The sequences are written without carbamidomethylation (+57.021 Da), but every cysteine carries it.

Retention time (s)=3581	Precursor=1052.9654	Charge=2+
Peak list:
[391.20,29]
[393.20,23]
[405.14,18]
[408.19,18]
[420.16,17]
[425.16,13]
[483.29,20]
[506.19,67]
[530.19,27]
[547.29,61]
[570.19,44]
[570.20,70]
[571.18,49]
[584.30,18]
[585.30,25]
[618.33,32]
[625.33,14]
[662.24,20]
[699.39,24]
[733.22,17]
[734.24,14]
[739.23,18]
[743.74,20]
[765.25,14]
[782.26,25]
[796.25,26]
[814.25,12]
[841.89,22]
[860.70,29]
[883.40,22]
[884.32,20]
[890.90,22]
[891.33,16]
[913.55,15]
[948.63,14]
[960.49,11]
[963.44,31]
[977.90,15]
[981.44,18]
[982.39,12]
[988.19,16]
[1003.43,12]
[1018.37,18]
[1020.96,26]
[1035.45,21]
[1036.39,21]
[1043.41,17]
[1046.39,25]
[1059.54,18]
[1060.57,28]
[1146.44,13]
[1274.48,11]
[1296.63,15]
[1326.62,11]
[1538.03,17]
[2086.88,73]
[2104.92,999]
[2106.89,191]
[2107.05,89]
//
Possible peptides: {"SGYDM[Oxidation]PDTYVENVAGVPM[Oxidation]K": "fairly confident, 90%"}
Modifications: oxidation on M5 and oxidation on M18
Theoretical neutral mass: 2103.9129 Da
Precursor mass error: +1.6 ppm
Matched intensity: 52%
Cleavages seen: 9 of 18
Protein: Zona pellucida sperm-binding protein 2-like (LOC109044961, A0A9R0ALT4)
Position in protein: 241-259
Precursor neutral mass: 2103.916 Da
Residues the ladder does not order: S1-D4, P6-D7, T8-Y9, N12-V13, G15-V16, P17-K19
Matched peaks: {"391.20": "y3", "547.29": "y5", "618.33": "y6", "960.49": "y9", "1059.54": "y10", "841.89": "y15(2+)", "570.19": "b5", "782.26": "b7", "1274.48": "b11", "405.14": "b4-18", "506.19": "b5-64", "1020.96": "parent-64(2+)", "2104.92": "parent"}

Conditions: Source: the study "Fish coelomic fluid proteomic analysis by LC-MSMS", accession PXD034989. enzyme=trypsin. Mass spectrometer: timsTOF Pro.